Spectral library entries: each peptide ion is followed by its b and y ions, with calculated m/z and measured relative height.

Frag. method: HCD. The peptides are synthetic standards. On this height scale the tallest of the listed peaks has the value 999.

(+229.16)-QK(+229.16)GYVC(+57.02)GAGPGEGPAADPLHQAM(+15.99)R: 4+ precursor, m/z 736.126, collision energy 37
175.119 90 y1
322.154 20 y2
329.658 170 y5++
358.229 40 b1
386.200 30 y6++
386.758 30 b3++
393.191 70 y3
434.727 230 y7++
468.289 160 b4++
492.240 30 y8++
517.824 140 b5++
521.250 130 y4
527.759 20 y9++
563.277 10 y10++
597.839 150 b6++
611.803 40 y11++
626.350 330 b7++
640.314 40 y12++
658.309 150 y5
661.868 539 b8++
690.379 999 b9++
715.487 20 b2
738.905 20 b10++
767.416 260 b11++
771.393 30 y6
831.937 290 b12++
850.437 10 b21+++
860.448 420 b13++
868.446 190 y7
935.571 40 b4
944.493 40 b15++
980.012 20 b16++
983.473 50 y8
1034.640 40 b5
1037.525 70 b17++
1054.510 30 y9
1125.547 20 y10
1194.671 20 b6
1222.600 20 y11
1251.692 20 b7
1322.729 40 b8
1379.751 50 b9

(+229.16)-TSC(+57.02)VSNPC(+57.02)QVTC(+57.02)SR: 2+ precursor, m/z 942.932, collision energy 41
175.119 430 y1
262.151 200 y2
331.218 519 b1
418.250 380 b2
422.182 170 y3
504.223 20 y8++
523.229 280 y4
578.281 969 b3
622.298 170 y5
677.349 539 b4
750.356 150 y6
764.381 529 b5
878.424 999 b6
910.387 90 y7
975.477 40 b7
1007.440 639 y8
1121.483 140 y9
1135.507 90 b8
1208.515 300 y10
1263.566 80 b9
1307.583 110 y11
1467.614 90 y12
1554.646 140 y13

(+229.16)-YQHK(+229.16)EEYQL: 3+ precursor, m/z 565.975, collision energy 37
132.102 98 y1
260.160 49 y2
329.679 219 b3++
393.234 110 b1
508.308 390 b4++
521.292 390 b2
572.829 353 b5++
637.351 999 b6++
658.351 49 b3
718.882 292 b7++
782.912 61 b8++
1038.567 12 y6

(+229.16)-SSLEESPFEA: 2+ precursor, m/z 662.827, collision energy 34
219.098 70 y2
317.202 30 b1
366.166 40 y3
404.234 60 b2
463.219 200 y4
517.318 200 b3
550.251 30 y5
646.361 330 b4
775.404 549 b5
862.436 999 b6
959.488 20 b7
1106.557 120 b8